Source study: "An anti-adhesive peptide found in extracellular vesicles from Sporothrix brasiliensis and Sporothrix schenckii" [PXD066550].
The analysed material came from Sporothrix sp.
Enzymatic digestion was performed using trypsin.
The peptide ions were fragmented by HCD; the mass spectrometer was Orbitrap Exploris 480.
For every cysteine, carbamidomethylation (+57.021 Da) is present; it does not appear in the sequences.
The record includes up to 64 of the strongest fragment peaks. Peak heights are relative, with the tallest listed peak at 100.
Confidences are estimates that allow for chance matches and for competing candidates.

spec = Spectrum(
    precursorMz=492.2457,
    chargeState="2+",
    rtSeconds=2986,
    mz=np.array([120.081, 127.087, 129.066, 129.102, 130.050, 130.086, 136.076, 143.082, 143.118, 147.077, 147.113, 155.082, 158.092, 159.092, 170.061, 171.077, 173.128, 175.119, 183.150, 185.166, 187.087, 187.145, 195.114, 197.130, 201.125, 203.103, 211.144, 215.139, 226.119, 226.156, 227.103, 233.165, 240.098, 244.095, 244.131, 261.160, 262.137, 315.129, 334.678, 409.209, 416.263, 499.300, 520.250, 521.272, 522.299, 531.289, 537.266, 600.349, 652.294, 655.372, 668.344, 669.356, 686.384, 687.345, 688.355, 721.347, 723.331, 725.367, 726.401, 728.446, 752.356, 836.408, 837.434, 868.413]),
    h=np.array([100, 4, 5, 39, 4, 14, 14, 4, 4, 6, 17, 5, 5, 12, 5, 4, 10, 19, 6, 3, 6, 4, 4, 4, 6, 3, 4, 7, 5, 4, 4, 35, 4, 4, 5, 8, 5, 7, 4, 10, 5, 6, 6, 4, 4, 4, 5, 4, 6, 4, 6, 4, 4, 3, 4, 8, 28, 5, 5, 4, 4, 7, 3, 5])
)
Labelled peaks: 147.113: y1 +K, 262.137: y2 +D, 409.209: y3 +F, 537.266: y4 +Q, 652.294: y5 +D, 723.331: y6 +A, 836.408: y7 +L, 261.160: b2 +FL, 129.102: y1-18, 130.086: y1-17, 244.131: y2-18, 233.165: a2, 244.095: internal DQ, 315.129: internal ADQ, 120.081: imm(F)
Best candidate: FLADQFDK
ID confidence: confident, 99%
PTMs: none
Formula: C46H66N10O14
Monoisotopic mass: 982.4760 Da
Intensity explained: 53%
Backbone bonds with an ion: 7 of 7
Neutral mass: 982.477 Da
Stretches of unproven order: none